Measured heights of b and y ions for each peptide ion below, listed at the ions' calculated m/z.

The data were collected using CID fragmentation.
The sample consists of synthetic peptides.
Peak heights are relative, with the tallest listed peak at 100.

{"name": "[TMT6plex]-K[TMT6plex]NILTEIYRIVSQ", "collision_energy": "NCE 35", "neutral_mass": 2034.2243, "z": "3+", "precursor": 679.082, "data": {"234.108": [10, "y2"],"294.218": [8, "b1++"],"351.239": [43, "b2++"],"407.781": [61, "b3++"],"446.261": [1, "y4"],"464.323": [55, "b4++"],"504.280": [2, "y8++"],"514.847": [41, "b5++"],"554.803": [3, "y9++"],"579.368": [77, "b6++"],"587.428": [12, "b1"],"602.362": [22, "y5"],"611.346": [5, "y10++"],"635.910": [100, "b7++"],"667.888": [18, "y11++"],"701.471": [5, "b2"],"717.442": [12, "b8++"],"765.425": [43, "y6"],"795.493": [15, "b9++"],"814.555": [8, "b3"],"852.035": [17, "b10++"],"878.509": [34, "y7"],"901.569": [61, "b11++"],"927.639": [8, "b4"],"945.085": [30, "b12++"],"1007.552": [24, "y8"],"1028.687": [2, "b5"],"1108.600": [56, "y9"],"1157.729": [3, "b6"],"1221.684": [28, "y10"],"1334.768": [3, "y11"],"1433.877": [1, "b8"],"1448.811": [5, "y12"]}}

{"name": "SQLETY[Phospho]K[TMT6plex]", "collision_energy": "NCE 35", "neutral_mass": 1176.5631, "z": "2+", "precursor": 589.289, "data": {"216.098": [44, "b2"],"329.182": [53, "b3"],"376.276": [38, "y1"],"425.201": [7, "y4++"],"458.225": [40, "b4"],"481.743": [96, "y5++"],"545.773": [6, "y6++"],"559.272": [17, "b5"],"619.305": [41, "y2"],"720.353": [100, "y3"],"802.302": [13, "b6"],"849.396": [28, "y4"],"962.480": [42, "y5"]}}

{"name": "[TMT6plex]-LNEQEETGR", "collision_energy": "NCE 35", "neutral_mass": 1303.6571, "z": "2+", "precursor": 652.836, "data": {"232.140": [2, "y2"],"333.188": [53, "y3"],"343.254": [21, "b1"],"360.170": [4, "y6++"],"457.297": [26, "b2"],"462.231": [52, "y4"],"586.340": [56, "b3"],"591.273": [11, "y5"],"714.398": [40, "b4"],"719.332": [39, "y6"],"843.441": [86, "b5"],"848.374": [15, "y7"],"962.417": [57, "y8"],"972.484": [100, "b6"],"1073.531": [23, "b7"],"1130.553": [28, "b8"]}}

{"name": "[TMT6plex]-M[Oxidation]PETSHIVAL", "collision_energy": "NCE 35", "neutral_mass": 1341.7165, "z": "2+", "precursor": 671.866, "data": {"377.206": [1, "b1"],"464.723": [27, "b6++"],"521.265": [42, "b7++"],"570.800": [55, "b8++"],"603.301": [1, "b3"],"606.318": [100, "b9++"],"791.381": [3, "b5"],"928.440": [5, "b6"],"1041.524": [2, "b7"]}}